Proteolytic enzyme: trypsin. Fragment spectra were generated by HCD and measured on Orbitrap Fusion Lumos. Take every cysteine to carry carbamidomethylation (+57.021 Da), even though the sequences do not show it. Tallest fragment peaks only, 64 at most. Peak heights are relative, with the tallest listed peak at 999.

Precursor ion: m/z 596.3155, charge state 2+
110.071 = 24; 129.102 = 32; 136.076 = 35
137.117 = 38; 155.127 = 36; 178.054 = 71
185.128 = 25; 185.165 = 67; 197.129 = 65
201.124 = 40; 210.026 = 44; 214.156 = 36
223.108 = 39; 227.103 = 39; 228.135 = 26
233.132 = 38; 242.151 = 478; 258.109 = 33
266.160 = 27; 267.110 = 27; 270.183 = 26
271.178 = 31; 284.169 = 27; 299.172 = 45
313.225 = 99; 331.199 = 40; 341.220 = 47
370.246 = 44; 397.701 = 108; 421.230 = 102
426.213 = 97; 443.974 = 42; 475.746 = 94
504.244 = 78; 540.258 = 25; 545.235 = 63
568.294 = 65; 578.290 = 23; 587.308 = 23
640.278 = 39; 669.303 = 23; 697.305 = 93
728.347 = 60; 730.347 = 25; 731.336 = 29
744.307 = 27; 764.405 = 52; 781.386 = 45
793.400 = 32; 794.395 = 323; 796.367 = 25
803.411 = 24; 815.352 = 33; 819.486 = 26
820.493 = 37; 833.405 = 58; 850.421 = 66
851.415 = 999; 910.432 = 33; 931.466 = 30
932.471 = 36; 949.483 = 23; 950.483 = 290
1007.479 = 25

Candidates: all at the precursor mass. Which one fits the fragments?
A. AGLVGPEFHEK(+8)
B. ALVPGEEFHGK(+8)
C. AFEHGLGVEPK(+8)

The peptide is AGLVGPEFHEK(+8) (A). The counts of b and y ions that match are 12 for A, 2 for B and 1 for C.

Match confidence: very high, 99%
Fragment assignments:
ion	m/z
Imm-H	110.071
y1-H2O	137.117
y1	155.127
a3	214.156
int(PE)	227.103
b3	242.151
y2-H2O	266.160
int(HE)	267.110
int(GLV)	270.183
y2	284.169
a4	313.225
b4	341.220
y6(2+)	397.701
y3	421.230
y7(2+)	426.213
y8(2+)	475.746
y4	568.294
p-H2O(2+)	587.308
int(PEFHE)	640.278
y6	794.395
y7-H2O	833.405
y7	851.415
y8-H2O	932.471
y8	950.483